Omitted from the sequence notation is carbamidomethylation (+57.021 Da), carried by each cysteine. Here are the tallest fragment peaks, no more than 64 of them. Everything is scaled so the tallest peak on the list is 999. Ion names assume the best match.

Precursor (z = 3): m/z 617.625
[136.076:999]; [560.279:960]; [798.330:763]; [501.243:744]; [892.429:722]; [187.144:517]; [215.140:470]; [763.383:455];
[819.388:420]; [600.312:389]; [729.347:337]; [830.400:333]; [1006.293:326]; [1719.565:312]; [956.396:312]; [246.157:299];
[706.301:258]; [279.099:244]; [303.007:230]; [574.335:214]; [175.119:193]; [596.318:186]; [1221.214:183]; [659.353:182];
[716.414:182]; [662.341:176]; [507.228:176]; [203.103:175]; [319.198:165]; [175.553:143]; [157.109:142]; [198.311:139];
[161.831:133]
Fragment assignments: {"y3 +TAK": 319.198, "y6 +DID": 662.341, "y7 +T": 763.383, "y8 +E": 892.429, "b4": 501.243, "b5 +V": 600.312, "b6 +E": 729.347, "b7 +T": 830.400}
First choice: RNTEVETEETDIDTAK
Chance of being right: 99%
Modified residues: none
Theoretical neutral mass: 1849.8541 Da
Intensity explained: 29%
Bond coverage: 8 of 15
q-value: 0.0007
Organism: Pseudomonas aeruginosa
Order taken from the database: R1-E4, D11-D13, T14-K16

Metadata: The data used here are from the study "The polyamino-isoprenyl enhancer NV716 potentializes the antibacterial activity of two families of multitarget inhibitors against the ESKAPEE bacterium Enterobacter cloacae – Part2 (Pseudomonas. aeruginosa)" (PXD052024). Organism(s): Pseudomonas aeruginosa BWHPSA046. Conditions of this sample: strain: PAO1; material: total cell lysate; extract: streptavidin enrichment of desthiobiotin-clicked proteins. Protease used: trypsin. Instrument used: Q Exactive Plus. Note that fragments of known charge are reported as if singly charged.